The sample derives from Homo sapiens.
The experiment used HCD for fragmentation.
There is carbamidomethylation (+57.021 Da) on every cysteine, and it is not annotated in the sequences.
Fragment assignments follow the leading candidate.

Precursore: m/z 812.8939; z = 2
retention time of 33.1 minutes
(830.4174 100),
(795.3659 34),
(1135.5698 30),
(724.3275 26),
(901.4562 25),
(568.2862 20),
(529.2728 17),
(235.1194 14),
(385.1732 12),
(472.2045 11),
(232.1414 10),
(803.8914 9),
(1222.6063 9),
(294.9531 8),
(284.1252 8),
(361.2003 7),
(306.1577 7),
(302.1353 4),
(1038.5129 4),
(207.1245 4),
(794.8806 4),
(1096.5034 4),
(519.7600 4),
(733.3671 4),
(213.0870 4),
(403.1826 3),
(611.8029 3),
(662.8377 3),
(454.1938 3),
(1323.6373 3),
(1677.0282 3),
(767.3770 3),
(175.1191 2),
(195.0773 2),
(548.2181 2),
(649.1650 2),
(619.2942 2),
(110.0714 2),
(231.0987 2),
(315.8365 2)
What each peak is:
y1 175.12
y2 232.14
y5 529.27
y7 733.37
y8 830.42
y9 901.46
y10 1038.51
y10^2+ 519.76
y11 1135.57
y11^2+ 568.29
y12 1222.61
y12^2+ 611.80
y13 1323.64
b2 231.10
b3 302.14
b4 403.18
b7 724.33
b8 795.37
b11 1096.50
b2-H2O 213.09
b3-H2O 284.13
b4-H2O 385.17
b5-H2O 472.20
prec-H2O^2+ 803.89
int(PH-CO) 207.12
int(PH) 235.12
int(PHA) 306.16
immonium H 110.07
First choice: [Acetyl]-TSATSPHAPGFPAEGR, 99%
Formula: C70H105N21O24
Monoisotopic mass: 1623.7641 Da
Matched intensity: 90%
Cleavages seen: 11 of 15
Source protein: tRNA:m(4)X modification enzyme TRM13 homolog (TRMT13, Q9NUP7)
Protein positions: 3-18
Residues the ladder does not order: T1-S2, G10-F11, P12-E14